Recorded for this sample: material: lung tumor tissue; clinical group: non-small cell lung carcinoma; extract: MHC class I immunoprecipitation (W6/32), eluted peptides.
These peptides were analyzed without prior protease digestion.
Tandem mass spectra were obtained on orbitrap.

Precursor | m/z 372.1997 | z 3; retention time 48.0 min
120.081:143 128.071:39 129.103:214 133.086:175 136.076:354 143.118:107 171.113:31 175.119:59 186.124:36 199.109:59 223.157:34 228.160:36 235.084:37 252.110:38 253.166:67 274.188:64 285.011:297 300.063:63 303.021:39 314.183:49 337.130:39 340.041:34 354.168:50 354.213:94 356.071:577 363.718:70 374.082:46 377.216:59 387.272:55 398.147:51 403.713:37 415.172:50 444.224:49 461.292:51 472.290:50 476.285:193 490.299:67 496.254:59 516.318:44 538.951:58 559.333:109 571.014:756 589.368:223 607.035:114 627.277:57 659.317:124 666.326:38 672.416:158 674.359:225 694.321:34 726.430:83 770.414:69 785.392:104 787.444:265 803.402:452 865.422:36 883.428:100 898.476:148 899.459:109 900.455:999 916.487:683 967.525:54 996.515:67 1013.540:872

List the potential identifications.
- TPEDREVRL | very high

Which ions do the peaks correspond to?
171.113 [a2+], 199.109 [b2+], 387.272 [y3+], 516.318 [y4+], 627.277 [int. PEDRE], 672.416 [y5+], 770.414 [y6-NH3+], 787.444 [y6+], 898.476 [y7-H2O+], 899.459 [y7-NH3+], 916.487 [y7+], 996.515 [y8-NH3+], 1013.540 [y8+]

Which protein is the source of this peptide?
Proteasome assembly chaperone 1 (PSMG1, O95456), residues 31 to 39.